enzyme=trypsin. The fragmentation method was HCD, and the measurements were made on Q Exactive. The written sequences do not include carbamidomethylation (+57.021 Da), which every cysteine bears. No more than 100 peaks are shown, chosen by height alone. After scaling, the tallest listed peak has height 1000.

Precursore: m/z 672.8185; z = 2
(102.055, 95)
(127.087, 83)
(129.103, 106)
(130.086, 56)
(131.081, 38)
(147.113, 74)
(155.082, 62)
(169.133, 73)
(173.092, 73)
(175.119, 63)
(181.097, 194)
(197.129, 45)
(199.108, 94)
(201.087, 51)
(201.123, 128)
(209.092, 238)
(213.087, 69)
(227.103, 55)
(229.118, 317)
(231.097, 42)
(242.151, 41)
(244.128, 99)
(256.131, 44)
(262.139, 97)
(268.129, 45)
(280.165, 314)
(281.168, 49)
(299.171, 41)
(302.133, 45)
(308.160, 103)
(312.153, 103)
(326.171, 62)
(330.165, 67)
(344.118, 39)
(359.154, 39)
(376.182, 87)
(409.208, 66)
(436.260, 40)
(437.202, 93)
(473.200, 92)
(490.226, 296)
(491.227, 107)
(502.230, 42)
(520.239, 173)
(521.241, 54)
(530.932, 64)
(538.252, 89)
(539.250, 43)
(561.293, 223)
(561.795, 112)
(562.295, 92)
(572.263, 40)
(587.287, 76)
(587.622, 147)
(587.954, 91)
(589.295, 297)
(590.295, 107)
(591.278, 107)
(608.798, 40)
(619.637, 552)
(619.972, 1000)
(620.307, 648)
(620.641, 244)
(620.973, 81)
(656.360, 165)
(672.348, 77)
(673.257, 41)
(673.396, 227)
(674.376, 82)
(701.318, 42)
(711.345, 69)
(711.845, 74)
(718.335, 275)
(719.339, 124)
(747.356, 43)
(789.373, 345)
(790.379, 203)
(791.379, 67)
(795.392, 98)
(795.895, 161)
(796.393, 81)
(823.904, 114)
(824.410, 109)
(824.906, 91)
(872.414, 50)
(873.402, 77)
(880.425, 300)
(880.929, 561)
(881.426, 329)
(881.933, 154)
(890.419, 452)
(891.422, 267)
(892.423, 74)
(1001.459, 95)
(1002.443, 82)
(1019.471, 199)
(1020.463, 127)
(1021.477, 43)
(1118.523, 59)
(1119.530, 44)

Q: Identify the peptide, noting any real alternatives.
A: EPVETAEVNNDK
Assignment confidence: secure, 99%

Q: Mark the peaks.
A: [(102.055, "a1"), (129.103, "y1-H2O"), (130.086, "y1-NH3"), (147.113, "y1"), (199.108, "a2"), (209.092, "b2-H2O"), (227.103, "b2"), (244.128, "y2-H2O"), (262.139, "y2"), (302.133, "int(ETA)"), (308.160, "b3-H2O"), (312.153, "int(VET-H2O)"), (326.171, "b3"), (330.165, "int(VET)"), (344.118, "int(NND)"), (359.154, "y3-NH3"), (376.182, "y3"), (437.202, "b4-H2O"), (473.200, "y4-NH3"), (490.226, "y4"), (491.227, "y4 13C"), (538.252, "b5-H2O"), (572.263, "y5-NH3"), (589.295, "y5"), (590.295, "y5 13C"), (718.335, "y6"), (719.339, "y6 13C"), (789.373, "y7"), (790.379, "y7 13C"), (791.379, "y7 13C2"), (872.414, "y8-H2O"), (873.402, "y8-NH3"), (890.419, "y8"), (891.422, "y8 13C"), (892.423, "y8 13C2"), (1001.459, "y9-H2O"), (1002.443, "y9-NH3"), (1019.471, "y9"), (1118.523, "y10"), (1119.530, "y10 13C")]

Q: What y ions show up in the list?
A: y1, y2, y3, y4, y5, y6, y7, y8, y9 and y10.

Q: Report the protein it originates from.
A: Anamorsin (Ciapin1, Q8WTY4), residues 97 to 108.